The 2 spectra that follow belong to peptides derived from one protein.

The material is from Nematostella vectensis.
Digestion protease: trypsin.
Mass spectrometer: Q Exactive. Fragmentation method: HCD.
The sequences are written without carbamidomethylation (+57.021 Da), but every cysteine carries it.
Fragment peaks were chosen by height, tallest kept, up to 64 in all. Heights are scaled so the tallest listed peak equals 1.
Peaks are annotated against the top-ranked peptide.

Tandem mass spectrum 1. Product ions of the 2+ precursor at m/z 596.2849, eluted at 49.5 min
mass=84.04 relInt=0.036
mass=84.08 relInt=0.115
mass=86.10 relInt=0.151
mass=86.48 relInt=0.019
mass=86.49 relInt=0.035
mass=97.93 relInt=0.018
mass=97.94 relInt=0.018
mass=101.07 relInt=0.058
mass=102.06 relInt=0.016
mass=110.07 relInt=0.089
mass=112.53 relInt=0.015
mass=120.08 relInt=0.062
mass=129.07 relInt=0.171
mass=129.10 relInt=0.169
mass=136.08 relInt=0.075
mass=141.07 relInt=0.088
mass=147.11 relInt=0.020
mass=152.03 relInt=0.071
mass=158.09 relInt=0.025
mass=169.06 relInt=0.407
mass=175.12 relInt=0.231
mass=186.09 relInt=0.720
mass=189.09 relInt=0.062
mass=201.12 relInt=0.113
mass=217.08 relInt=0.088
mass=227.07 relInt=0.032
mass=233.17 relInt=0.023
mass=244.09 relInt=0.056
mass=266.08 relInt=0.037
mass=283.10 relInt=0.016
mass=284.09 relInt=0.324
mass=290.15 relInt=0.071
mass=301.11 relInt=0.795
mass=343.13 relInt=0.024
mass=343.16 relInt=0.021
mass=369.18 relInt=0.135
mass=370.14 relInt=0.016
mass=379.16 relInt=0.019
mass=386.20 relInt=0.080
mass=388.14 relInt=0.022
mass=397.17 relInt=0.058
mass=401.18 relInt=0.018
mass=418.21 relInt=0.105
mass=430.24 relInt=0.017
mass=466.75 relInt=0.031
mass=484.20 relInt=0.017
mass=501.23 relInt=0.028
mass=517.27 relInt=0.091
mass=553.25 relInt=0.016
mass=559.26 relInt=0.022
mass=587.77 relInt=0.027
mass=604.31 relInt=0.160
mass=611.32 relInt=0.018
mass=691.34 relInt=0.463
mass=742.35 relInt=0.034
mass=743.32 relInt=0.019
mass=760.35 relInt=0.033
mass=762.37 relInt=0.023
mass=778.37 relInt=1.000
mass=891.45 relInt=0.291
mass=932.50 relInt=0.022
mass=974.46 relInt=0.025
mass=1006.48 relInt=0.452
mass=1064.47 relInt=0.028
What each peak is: 84.04 (Imm-Q-17), 86.10 (Imm-L/I), 101.07 (Imm-Q), 158.09 (a2), 169.06 (b2-17), 175.12 (y1), 186.09 (b2), 201.12 (internal LS), 244.09 (internal QD), 283.10 (b3-18), 284.09 (b3-17), 290.15 (y2), 301.11 (b3), 343.16 (internal VQD), 397.17 (b4-17), 401.18 (y3-17), 418.21 (y3), 484.20 (b5-17), 501.23 (b5), 517.27 (y4), 559.26 (y10-17^2+), 587.77 (prec-17^2+), 604.31 (y5), 691.34 (y6), 778.37 (y7), 891.45 (y8), 1006.48 (y9)
Call: GQDLSSSVQDR, probability 99%

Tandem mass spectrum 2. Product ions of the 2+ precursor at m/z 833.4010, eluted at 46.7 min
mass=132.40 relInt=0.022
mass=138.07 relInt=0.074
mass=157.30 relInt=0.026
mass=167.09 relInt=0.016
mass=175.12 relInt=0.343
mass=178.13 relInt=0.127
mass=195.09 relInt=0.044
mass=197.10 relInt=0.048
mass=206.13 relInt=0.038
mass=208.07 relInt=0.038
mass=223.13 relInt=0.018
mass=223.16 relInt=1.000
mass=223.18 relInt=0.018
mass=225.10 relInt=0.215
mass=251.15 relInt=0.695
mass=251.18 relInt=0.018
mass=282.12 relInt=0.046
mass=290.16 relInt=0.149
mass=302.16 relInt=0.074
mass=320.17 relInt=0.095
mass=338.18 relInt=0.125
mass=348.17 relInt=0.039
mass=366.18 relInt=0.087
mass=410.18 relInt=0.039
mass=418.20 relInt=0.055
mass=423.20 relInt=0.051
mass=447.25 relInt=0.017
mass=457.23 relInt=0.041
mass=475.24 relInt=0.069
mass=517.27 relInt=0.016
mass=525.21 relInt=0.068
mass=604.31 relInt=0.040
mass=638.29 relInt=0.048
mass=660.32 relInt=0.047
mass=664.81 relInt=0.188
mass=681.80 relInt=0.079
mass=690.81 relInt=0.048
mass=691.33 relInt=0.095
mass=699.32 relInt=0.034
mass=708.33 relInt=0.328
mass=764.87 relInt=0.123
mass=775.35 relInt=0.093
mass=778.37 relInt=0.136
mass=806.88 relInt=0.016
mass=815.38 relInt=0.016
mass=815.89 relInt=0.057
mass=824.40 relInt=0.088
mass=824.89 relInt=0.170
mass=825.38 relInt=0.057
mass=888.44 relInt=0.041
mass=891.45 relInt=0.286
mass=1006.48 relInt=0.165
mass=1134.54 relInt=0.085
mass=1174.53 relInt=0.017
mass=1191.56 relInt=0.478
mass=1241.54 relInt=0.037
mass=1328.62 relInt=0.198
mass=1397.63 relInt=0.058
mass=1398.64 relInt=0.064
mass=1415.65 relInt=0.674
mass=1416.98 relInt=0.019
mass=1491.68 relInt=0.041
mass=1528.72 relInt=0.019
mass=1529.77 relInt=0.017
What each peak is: 167.09 (internal HG-28), 175.12 (y1), 195.09 (internal HG), 197.10 (internal SH-28), 223.16 (a2), 225.10 (internal SH), 251.15 (b2), 282.12 (internal SHG), 320.17 (b3-18), 338.18 (b3), 410.18 (internal SHGQ), 418.20 (y3), 447.25 (a4), 457.23 (b4-18), 475.24 (b4), 517.27 (y4), 604.31 (y5), 660.32 (b6), 664.81 (y12^2+), 691.33 (y6), 699.32 (y13-18^2+), 708.33 (y13^2+), 764.87 (y14^2+), 775.35 (b7), 778.37 (y7), 824.40 (prec-18^2+), 824.89 (prec-17^2+), 888.44 (b8), 891.45 (y8), 1006.48 (y9), 1134.54 (y10), 1174.53 (y11-17), 1191.56 (y11), 1328.62 (y12), 1397.63 (y13-18), 1398.64 (y13-18 M+1), 1415.65 (y13), 1491.68 (b14), 1528.72 (y14)
Call: HISHGQDLSSSVQDR, probability 99%

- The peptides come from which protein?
  Peptidase metallopeptidase domain-containing protein (NEMVEDRAFT_v1g15302, A7SCE7).

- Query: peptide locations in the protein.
  HISHGQDLSSSVQDR (76-90), GQDLSSSVQDR (80-90).

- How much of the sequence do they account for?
  They cover 15 of 205 residues (7%).